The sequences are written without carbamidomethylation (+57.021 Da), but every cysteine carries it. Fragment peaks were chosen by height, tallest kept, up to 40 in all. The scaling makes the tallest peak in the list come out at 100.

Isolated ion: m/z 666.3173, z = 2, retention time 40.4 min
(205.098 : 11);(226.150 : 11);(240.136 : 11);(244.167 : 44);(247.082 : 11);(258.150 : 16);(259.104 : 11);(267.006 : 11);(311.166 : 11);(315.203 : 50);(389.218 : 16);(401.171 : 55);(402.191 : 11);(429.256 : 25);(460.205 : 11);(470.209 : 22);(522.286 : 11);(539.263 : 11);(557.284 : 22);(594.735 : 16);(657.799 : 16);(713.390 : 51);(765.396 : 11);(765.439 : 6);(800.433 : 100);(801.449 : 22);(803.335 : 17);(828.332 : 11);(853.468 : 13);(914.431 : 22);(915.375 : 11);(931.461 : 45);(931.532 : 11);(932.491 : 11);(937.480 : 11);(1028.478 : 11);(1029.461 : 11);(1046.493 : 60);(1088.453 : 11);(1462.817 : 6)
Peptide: GDLDMSGNLNAPK
P(correct): 99%
Also possible: none
Monoisotopic mass: 1330.6187 Da
Precursor mass error: +1.0 ppm
Intensity explained: 60%
Backbone bonds with an ion: 6 of 12
Order taken from the database: G1-L3, G7-N10, P12-K13
Ion assignments: {"y_2": 244.167, "a_3": 258.150, "internal SGN": 259.104, "y_3": 315.203, "b_4": 401.171, "p-NH3 2+": 657.799, "y_7": 713.390, "y_8": 800.433, "y_9-NH3": 914.431, "y_9": 931.461, "y_10-H2O": 1028.478, "y_10-NH3": 1029.461, "y_10": 1046.493, "b_11": 1088.453}

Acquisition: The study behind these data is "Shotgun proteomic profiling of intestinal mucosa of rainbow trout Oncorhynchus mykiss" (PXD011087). Sampled organism(s): Oncorhynchus mykiss. The protease here was trypsin. Run on TripleTOF 5600.